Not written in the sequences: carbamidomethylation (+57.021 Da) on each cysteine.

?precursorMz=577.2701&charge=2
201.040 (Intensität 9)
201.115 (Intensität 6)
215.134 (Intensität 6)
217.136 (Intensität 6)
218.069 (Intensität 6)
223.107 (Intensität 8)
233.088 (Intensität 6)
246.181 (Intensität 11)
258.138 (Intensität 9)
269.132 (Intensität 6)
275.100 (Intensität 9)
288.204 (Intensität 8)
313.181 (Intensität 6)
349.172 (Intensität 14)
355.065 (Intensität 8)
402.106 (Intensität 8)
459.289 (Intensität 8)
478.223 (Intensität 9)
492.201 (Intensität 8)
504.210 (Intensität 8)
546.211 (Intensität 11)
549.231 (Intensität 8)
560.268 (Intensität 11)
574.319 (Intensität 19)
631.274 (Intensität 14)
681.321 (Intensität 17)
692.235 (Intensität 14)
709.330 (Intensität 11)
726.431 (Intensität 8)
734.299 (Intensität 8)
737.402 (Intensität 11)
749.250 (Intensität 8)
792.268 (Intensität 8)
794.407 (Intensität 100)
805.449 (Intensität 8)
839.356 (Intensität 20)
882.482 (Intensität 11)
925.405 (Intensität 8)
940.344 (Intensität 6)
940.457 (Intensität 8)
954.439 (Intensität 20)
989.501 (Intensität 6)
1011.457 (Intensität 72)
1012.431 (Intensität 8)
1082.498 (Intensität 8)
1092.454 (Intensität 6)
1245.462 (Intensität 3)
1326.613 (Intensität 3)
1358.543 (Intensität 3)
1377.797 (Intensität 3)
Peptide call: AAGCGYDNVVK
Match probability: 99%
Next best: none
Elemental formula: C48H76N14O17S; Calculated monoisotopic mass: 1152.5234 Da; Mass error: +2.0 ppm; Intensity explained: 41%; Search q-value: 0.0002; Observed mass: 1152.526 Da
What each peak is:
246.18 → y2+
459.29 → y4+
574.32 → y5+
792.27 → b8-NH3+
794.41 → y7+
954.44 → y8+
1011.46 → y9+
1082.50 → y10+

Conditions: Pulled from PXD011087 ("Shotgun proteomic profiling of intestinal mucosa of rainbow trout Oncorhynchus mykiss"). The sample analysed here came from Oncorhynchus mykiss. Sample conditions: material: posterior intestinal mucosa; treatment: Yersinia ruckeri biotype 1 (CSF007-82) bath exposure; time: 3 days post exposure; extract: FASP tryptic digest. For digestion, trypsin was used. Instrument for these spectra: TripleTOF 5600.